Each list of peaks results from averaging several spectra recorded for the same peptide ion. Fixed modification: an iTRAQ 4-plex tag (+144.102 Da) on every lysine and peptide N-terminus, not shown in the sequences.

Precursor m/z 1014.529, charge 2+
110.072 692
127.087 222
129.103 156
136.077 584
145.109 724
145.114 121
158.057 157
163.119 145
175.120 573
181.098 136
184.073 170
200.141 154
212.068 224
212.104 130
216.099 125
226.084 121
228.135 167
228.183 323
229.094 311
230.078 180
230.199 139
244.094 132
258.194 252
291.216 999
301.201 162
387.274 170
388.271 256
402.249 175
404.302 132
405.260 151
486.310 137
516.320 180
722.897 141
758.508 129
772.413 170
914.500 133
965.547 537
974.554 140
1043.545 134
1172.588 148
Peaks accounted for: intact tag = 145.109; y1 = 175.120; precursor-H3PO4 2+ = 965.547; b1 = 258.194; y4 = 516.320; y3 = 387.274; b11-H3PO4 2+ = 772.413; y10-H3PO4 = 1172.588; y11-H3PO4 2+ = 722.897; a1 = 230.199; b3 = 486.310; y9-H3PO4 = 1043.545; y8-H3PO4 = 914.500; b4 = 758.508
Proposed peptide: IVEKEES[+79.9663]VTEEIVR
Match probability: 0.65
Not ruled out: IVEKEESVT[+79.9663]EEIVR (confidence 0.35)

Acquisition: The origin of the sample is Plasmodium falciparum. Precursors were fragmented using HCD.